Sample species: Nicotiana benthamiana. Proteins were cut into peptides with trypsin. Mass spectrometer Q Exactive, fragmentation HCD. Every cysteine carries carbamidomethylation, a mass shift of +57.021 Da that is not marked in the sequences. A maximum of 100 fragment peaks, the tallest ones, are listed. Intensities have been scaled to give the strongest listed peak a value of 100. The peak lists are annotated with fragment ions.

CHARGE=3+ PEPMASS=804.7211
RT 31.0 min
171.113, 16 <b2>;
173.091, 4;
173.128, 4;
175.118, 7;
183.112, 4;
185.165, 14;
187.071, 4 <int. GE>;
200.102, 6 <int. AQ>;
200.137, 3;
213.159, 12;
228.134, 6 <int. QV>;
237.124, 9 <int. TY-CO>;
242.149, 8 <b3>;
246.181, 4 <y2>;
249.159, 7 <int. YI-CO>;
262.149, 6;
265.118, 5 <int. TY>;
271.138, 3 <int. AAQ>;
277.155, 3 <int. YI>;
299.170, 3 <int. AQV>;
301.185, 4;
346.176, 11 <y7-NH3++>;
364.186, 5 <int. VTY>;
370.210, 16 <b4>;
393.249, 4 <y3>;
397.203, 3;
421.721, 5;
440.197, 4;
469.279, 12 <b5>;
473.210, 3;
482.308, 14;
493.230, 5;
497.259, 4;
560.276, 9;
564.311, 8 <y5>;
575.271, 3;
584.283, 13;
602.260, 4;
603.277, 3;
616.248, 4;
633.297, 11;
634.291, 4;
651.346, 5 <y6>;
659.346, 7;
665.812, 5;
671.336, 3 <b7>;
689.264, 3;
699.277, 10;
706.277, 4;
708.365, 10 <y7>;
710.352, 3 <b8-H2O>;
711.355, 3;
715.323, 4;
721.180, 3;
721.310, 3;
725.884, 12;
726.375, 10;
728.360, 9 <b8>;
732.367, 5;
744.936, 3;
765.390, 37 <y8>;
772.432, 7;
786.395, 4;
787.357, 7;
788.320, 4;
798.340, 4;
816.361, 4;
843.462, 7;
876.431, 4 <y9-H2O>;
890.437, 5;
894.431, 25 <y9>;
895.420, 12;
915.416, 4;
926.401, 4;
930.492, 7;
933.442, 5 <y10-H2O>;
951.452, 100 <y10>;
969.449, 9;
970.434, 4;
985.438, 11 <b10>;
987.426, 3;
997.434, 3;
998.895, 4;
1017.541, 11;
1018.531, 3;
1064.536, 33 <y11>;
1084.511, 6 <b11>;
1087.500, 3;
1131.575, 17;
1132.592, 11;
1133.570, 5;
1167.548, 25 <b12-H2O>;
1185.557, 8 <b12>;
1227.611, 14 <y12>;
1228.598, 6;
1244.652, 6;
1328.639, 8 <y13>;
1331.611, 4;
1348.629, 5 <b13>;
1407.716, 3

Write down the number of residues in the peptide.
Length: 24 residues.

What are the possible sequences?
VAAQVDSGPCVTYIGEGGSGNFVK [0.99]

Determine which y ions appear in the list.
y2, y3, y5, y6, y7, y8, y9, y10, y11, y12 and y13.

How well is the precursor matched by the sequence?
The theoretical m/z is 804.7215, which gives an error of -0.5 ppm.

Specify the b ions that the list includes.
b2, b3, b4, b5, b7, b8, b10, b11, b12 and b13.

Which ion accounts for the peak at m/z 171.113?
The peak at m/z 171.113 is the ion b2, which here means the first 2 residues (VA), charge 1+.